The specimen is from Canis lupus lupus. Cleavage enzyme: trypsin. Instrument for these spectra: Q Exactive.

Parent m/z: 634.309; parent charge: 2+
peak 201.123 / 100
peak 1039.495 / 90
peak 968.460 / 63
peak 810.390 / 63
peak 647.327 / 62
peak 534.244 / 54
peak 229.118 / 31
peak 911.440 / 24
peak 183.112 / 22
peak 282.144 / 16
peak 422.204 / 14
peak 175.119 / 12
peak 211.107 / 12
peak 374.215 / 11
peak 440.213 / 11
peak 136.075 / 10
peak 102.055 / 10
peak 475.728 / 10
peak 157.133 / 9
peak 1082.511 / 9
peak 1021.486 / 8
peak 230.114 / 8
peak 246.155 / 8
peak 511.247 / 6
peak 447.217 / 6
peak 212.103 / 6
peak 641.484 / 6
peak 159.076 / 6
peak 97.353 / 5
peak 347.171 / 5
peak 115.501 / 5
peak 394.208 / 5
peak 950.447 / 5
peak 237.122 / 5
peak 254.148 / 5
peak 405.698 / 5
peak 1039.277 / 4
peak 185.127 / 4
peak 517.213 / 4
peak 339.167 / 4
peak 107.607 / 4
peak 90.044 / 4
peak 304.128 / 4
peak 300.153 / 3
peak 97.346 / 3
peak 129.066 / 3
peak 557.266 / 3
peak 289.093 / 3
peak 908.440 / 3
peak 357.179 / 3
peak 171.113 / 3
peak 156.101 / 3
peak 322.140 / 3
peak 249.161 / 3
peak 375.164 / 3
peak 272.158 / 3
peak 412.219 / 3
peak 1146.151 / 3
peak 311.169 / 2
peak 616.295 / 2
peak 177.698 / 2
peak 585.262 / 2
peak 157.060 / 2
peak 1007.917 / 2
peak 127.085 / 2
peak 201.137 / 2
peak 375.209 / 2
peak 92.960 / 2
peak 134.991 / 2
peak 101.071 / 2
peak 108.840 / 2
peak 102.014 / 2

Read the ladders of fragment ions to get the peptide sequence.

The uncharged mass of the precursor at m/z 634.309 (2+) is 1266.603 Da.

Reading the y ions from the C-terminus, with water plus a proton (19.018) as the start:
y1 175.119: +156.101 = R
y2 246.155: +71.036 = A
y3 374.215: +128.060 = Q
y4 534.244: +160.029 = C(+57.02)
y5 647.327: +113.083 = L/I
y6 810.390: +163.063 = Y
y7 911.440: +101.050 = T
y8 968.460: +57.020 = G
y9 1039.495: +71.035 = A
Difference between MH+ and the last y ion: 228.12 = a gap, perhaps D + L/I, or E + V

The b ions, taken from the N-terminus, build up from a proton (1.007):
b2 229.118: +228.111 = a gap, perhaps D + L/I, or E + V, or M + P
b3 300.153: +71.035 = A
b4 357.179: +57.026 = G

So far the sequence reads [gap 228.111]AGTYLC[+57.0215]QAR, with masses in place of the unread parts. Each L may be isoleucine.

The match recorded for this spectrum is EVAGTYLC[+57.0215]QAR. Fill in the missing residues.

228.111 Da is EV, whose residues add up to 228.111.
The whole peptide comes to 1266.603 Da, against 1266.603 measured.

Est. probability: 99%
Peak annotations: 201.123 = a2 | 1039.495 = y9 | 968.460 = y8 | 810.390 = y6 | 647.327 = y5 | 534.244 = y4 | 229.118 = b2 | 911.440 = y7 | 282.144 = b3-H2O | 175.119 = y1 | 211.107 = b2-H2O | 374.215 = y3 | 440.213 = b5-H2O | 136.075 = immonium Y | 102.055 = a1 | 475.728 = y8-H2O²⁺ | 1021.486 = y9-H2O | 230.114 = AGT internal | 246.155 = y2 | 511.247 = y9-H2O²⁺ | 447.217 = y7-H2O²⁺ | 212.103 = AGT-H2O internal | 159.076 = GT internal | 950.447 = y8-H2O | 405.698 = y6²⁺ | 517.213 = y4-NH3 | 339.167 = b4-H2O | 304.128 = GTY-H2O internal | 300.153 = b3 | 129.066 = AG internal | 289.093 = C[+57.0215]Q internal | 357.179 = b4 | 171.113 = VA internal | 322.140 = GTY internal | 272.158 = a3 | 101.071 = immonium Q